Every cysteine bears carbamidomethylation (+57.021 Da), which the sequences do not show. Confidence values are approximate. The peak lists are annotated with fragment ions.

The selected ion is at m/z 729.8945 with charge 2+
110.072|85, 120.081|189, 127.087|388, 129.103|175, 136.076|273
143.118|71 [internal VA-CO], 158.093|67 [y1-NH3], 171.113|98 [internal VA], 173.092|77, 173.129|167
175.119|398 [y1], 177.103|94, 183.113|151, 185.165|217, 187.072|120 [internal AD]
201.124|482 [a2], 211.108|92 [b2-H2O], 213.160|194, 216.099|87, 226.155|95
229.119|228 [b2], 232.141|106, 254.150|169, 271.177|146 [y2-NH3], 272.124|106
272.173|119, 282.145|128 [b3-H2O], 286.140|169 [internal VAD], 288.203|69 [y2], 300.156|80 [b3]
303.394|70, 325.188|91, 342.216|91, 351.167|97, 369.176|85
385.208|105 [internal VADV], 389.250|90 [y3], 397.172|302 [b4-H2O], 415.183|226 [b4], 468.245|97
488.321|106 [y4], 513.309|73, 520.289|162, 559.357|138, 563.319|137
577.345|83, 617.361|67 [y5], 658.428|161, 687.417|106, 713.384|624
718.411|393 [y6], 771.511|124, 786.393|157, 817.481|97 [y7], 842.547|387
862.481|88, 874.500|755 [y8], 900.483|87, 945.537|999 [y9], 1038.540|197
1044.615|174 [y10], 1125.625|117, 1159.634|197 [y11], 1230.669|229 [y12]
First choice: EVADVAGVTEVTIR
Confidence: very strong
Elemental formula: C62H107N17O23 | Monoisotopic mass: 1457.7726 Da | Error: +1.3 ppm | Cleavages seen: 12 of 13 | Species: Methanococcus maripaludis | Observed mass: 1457.774 Da | Order not fixed by the main ion series: E1-V2

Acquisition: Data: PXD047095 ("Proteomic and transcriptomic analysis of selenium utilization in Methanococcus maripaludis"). The analysed material came from Methanococcus maripaludis. The study asks which genes and proteins of the methanogenic archaeon Methanococcus maripaludis respond to selenium supply. Five replicate cultures grown with selenite (culture 0) were serially passaged eight times in selenium-free medium (cultures 1 to 8), and the proteome and transcriptome of selenium-adequate and selenium-depleted cells were compared. Selenium sources and putative transporter mutants were further tested with a reporter strain. Recorded for this sample: strain: JJ (DSM 2067); genome: CP026606; material: cells; medium: McSe medium. Peptides were generated by digestion with trypsin. Fragmentation by HCD; spectra measured on Q Exactive.